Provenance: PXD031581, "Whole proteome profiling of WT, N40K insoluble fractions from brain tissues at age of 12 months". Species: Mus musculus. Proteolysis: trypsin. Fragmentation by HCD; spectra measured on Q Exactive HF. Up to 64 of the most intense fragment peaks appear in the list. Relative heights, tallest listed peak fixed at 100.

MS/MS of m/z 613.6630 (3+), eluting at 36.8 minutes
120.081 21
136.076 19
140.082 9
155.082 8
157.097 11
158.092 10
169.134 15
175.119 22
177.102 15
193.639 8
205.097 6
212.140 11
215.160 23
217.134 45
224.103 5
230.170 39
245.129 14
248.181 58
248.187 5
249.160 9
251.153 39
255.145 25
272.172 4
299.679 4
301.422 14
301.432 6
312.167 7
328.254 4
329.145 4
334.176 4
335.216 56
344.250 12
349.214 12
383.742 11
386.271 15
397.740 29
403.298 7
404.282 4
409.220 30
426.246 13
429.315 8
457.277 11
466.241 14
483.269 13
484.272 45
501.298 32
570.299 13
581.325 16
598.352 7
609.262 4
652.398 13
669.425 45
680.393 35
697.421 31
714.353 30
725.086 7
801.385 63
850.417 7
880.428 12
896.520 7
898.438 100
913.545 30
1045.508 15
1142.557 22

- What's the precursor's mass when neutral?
  Neutral mass = 3 × (m/z − 1.00728) = 1837.967 Da.

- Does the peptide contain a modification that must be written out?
  Yes, record a TMT 6/10/11-plex tag on the N-terminus.

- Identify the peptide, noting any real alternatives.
  [TMT6plex]-RDPVPFPSGSSGPGPR (very strong)

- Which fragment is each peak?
  120.08	imm. F
155.08	int(GP)
158.09	y1-17
175.12	y1
193.64	b1^2
217.13	int(PF-28)
230.17	intact tag
245.13	int(PF)
251.15	b2^2
255.15	y2-17
272.17	y2
299.68	b3^2
312.17	y3-17
329.15	int(PSGS)
349.21	b4^2
386.27	b1
397.74	b5^2
409.22	y4-17
426.25	y4
466.24	y5-17
483.27	y5
484.27	b2-17
501.30	b2
570.30	y6
581.33	b3-17
598.35	b3
669.43	a4
680.39	b4-17
697.42	b4
714.35	y8
801.39	y9
880.43	y10-18
898.44	y10
1045.51	y11
1142.56	y12

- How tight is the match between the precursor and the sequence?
  With a calculated m/z of 613.6619, the error comes to +1.8 ppm.

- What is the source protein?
  Methyl-CpG-binding domain protein 2 (Mbd2, Q9Z2E1), residues 127 to 142.